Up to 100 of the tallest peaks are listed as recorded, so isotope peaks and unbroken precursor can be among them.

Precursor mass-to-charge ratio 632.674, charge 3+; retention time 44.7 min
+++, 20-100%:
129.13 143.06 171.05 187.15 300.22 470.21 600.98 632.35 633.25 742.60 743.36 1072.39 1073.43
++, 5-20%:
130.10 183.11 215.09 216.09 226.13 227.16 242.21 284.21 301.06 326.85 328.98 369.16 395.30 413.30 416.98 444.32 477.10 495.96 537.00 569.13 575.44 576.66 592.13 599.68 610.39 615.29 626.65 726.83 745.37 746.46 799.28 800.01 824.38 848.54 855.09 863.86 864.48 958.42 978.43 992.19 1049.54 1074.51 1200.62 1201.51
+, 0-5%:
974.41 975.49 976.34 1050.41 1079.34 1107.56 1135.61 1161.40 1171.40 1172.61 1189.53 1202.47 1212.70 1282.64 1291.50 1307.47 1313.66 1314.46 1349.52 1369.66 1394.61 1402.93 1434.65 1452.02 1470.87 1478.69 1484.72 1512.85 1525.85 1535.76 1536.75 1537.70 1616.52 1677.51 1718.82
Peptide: AVEIGLIKPTESAEREGP, probability 0.99
PTMs: none
Formula: C82H138N22O29
Calculated mass: 1895.0000 Da
Matched intensity: 37%
Cleavages seen: 10 of 17
Protein match: Protein unc-45 homolog A (unc45a.L, A0A8J1MMU3)
Position in protein: 927-944
Neutral mass: 1895.000 Da
Residues whose order the peaks leave open: A1-V2, T10-E11, S12-E16, G17-P18
Peak annotations: 143.06 a2 | 171.05 b2 | 284.21 y3-H2O | 300.22 b3 | 413.30 b4 | 470.21 b5 | 537.00 y10^2 | 575.44 b16^3 | 600.98 y11^2 | 626.65 precursor-H2O^3 | 742.60 y14^2 | 745.37 y7 | 746.46 y7 isotope | 799.28 y15^2 | 824.38 b8 | 863.86 y16^2 | 958.42 y9-NH3 | 975.49 y9 | 1072.39 y10 | 1200.62 y11 | 1313.66 y12

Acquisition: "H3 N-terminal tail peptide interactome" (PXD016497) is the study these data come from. The sample under study is from Xenopus laevis. Sample details: material: egg extract; extract: biotinylated H3.3 N-terminal tail peptide pull-down, streptavidin beads. Proteins were subjected to digestion with trypsin. Fragment spectra were generated by HCD and measured on Orbitrap Fusion. Fragment m/z values are accurate only to about 0.5.